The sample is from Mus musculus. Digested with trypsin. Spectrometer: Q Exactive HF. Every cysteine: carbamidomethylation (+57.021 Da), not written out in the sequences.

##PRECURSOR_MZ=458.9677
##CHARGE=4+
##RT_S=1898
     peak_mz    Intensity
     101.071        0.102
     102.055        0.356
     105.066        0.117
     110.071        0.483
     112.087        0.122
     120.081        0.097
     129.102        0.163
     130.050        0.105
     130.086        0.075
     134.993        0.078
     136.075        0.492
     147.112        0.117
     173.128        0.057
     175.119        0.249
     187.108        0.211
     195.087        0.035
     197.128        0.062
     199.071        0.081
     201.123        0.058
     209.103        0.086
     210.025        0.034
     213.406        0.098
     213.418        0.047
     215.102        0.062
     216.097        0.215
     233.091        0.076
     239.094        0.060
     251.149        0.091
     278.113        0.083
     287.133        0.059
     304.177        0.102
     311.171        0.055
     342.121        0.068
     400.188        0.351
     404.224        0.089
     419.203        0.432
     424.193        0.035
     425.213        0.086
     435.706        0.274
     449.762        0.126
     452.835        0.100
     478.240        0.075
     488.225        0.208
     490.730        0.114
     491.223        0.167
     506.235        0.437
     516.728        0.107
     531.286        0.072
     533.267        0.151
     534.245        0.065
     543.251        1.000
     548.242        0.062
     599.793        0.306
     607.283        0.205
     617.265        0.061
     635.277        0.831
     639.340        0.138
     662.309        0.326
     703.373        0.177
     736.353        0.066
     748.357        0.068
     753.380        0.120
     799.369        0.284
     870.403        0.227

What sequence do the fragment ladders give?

Converting the precursor at m/z 458.9677 (4+) to neutral mass gives 1831.842 Da.

Beginning at water plus a proton (19.018), read the y ions from the C-terminus:
y1 175.119: +156.101 = R
y3 404.224: +229.105 = a gap that may be Q + T (this step gives no order)
y4 533.267: +129.043 = E
y5 662.309: +129.042 = E
y6 799.369: +137.060 = H
y7 870.403: +71.034 = A
From the final y ion to the full peptide (MH+): 962.45 = an open gap

b ions: N-terminus first, starting mass one proton (1.007):
b2 304.177: +303.170 = a gap that may be F + R (this step gives no order)
b3 419.203: +115.026 = D
b4 506.235: +87.032 = S
b5 635.277: +129.042 = E
b6 748.357: +113.080 = L/I

Given the precursor mass, the b ion at 748.357 and the y ion at 870.403 break bonds that are 215.10 apart: a gap that may be N + T, or Q + S (this step gives no order)

Reading, N- to C-terminus: {303.170}DSEL{215.10}AHEE{229.105}R (unresolved stretches are given as masses). Mass does not tell L from I, so L stands for either.

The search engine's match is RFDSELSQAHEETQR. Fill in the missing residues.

RF accounts for the 303.170 gap (calc. 303.170).
SQ accounts for the 215.10 gap (calc. 215.091).
TQ accounts for the 229.105 gap (calc. 229.106).
Its calculated mass is 1831.845 Da, and the precursor gives 1831.842.

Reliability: 99%
Fragment assignments: y9++ 543.251, b5 635.277, immonium H 110.071, b4 506.235, b3 419.203, immonium E 102.055, y6++ 400.188, y5 662.309, y10++ 599.793, y6 799.369, y7++ 435.706, y1 175.119, y7 870.403, internal-SQ 216.097, b4-H2O 488.225, a5 607.283, y8-NH3++ 491.223, y4 533.267, immonium R-NH3 112.087, y8-H2O++ 490.730, b2 304.177, immonium Q 101.071, immonium F 120.081, y3 404.224, internal-AH 209.103, a4 478.240, b6 748.357, y9-H2O++ 534.245, b5-H2O 617.265, internal-SQA 287.133, internal-LS 201.123, internal-LS-CO 173.128, internal-SQAH 424.193